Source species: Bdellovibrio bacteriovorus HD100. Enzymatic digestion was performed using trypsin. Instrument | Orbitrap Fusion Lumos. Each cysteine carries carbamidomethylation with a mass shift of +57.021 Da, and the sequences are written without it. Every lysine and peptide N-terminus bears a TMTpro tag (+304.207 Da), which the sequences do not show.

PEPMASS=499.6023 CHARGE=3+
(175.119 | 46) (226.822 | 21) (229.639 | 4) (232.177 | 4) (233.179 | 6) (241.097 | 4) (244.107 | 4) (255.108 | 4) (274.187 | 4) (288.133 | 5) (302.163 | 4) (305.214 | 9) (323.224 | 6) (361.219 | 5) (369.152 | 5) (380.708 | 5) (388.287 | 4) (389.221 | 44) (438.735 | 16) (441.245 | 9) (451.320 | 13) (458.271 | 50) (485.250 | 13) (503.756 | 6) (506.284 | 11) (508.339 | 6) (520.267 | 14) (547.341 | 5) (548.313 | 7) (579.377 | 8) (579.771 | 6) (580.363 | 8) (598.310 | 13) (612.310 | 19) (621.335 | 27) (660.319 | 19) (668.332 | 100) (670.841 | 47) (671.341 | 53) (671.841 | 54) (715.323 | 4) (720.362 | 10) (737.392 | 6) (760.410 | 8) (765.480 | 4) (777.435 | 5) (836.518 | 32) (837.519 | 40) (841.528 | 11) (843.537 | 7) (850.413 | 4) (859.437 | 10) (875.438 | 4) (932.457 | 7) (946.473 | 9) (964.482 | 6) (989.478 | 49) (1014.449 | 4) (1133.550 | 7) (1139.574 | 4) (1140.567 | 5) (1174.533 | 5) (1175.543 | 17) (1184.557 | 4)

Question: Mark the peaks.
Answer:
| m/z | ion |
|---|---|
| 175.12 | y1 |
| 274.19 | y2 |
| 361.22 | y3 |
| 458.27 | y4 |
| 229.64 | y4^2+ |
| 621.34 | y5 |
| 777.44 | y6 |
| 389.22 | y6^2+ |
| 503.76 | y9^2+ |
| 548.31 | b2 |
| 720.36 | b4 |
| 438.74 | b5^2+ |
| 520.27 | b6^2+ |
| 612.31 | b8^2+ |
| 441.25 | y4-NH3 |
| 302.16 | y5-H2O^2+ |
| 760.41 | y6-NH3 |
| 380.71 | y6-NH3^2+ |
| 875.44 | y7-NH3 |
| 932.46 | y8-NH3 |
| 989.48 | y9-NH3 |
| 859.44 | b5-NH3 |
| 305.21 | intact tag |

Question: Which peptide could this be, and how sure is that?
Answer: WGGDRYPSVR
Chance of being right: 99%
Not ruled out: n/a

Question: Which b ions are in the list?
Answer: b2, b4, b5, b6 and b8.

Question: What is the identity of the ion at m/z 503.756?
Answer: The peak at m/z 503.756 is y9^2+: the last 9 residues (GGDRYPSVR), charge 2+.